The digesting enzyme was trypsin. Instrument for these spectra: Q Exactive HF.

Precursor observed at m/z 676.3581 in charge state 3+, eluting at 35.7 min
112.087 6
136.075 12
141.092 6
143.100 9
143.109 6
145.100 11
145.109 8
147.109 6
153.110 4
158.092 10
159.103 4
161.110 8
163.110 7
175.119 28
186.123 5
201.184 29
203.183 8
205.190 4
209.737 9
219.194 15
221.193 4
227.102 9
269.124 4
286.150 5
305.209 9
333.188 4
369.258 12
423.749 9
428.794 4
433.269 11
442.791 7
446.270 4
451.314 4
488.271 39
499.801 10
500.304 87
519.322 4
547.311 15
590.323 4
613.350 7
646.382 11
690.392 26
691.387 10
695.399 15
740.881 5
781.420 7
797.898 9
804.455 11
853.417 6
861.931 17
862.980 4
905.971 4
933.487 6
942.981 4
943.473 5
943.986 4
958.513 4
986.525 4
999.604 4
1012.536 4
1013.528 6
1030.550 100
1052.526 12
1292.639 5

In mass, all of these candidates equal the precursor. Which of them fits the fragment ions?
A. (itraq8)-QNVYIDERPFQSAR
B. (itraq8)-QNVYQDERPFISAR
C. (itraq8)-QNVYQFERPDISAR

Choice B, (itraq8)-QNVYQDERPFISAR. b and y ions with a match: 7 for A, 12 for B and 8 for C.

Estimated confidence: very strong
Labelled peaks: 175.119 -> y1 | 333.188 -> y3 | 446.270 -> y4 | 690.392 -> y6 | 423.749 -> y7++ | 488.271 -> y8++ | 740.881 -> y12++ | 797.898 -> y13++ | 433.269 -> b1 | 547.311 -> b2 | 646.382 -> b3 | 1052.526 -> b6 | 158.092 -> y1-NH3 | 958.513 -> y8-NH3 | 519.322 -> a2 | 112.087 -> immonium R-NH3 | 136.075 -> immonium Y | 305.209 -> tag ion